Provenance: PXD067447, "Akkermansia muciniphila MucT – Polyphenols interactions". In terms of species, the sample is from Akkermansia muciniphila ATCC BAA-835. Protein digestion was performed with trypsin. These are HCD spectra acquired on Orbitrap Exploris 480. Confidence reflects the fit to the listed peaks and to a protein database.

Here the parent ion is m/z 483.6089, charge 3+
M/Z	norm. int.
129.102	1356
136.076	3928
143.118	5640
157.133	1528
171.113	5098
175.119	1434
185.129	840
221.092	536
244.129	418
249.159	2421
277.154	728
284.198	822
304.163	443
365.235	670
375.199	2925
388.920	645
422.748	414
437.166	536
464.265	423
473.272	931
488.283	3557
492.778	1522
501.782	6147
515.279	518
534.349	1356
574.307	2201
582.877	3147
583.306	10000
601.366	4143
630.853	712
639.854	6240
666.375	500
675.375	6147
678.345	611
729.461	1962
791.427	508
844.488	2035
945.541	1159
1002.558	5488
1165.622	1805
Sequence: VALYGTDKLIAER 99%
Mods: none | Calculated mass: 1447.8035 Da | Precursor mass error: +1.0 ppm | Bond coverage: 12 of 12 | Source protein: Formate acetyltransferase (Amuc_1543, B2ULH7) | Position in protein: 191-203 | Species: Akkermansia muciniphila | Observed mass: 1447.805 Da | Order not fixed by the main ion series: none
Explained peaks: y1 (175.12); y2 (304.16); y3 (375.20); y4 (488.28); y5 (601.37); y6 (729.46); y6(2+) (365.24); y7 (844.49); y7(2+) (422.75); y8 (945.54); y8(2+) (473.27); y9 (1002.56); y9(2+) (501.78); y10 (1165.62); y11(2+) (639.85); y12(2+) (675.38); b2 (171.11); b3 (284.20); y8-18(2+) (464.27); y9-18(2+) (492.78); y10-18(2+) (574.31); y11-18(2+) (630.85); y12-18(2+) (666.38); a2 (143.12); int. AL-28 (157.13); int. AL (185.13); int. YG (221.09); int. DK (244.13); int. LY-28 (249.16); int. LY (277.15); int. YGTD (437.17); imm. Y (136.08)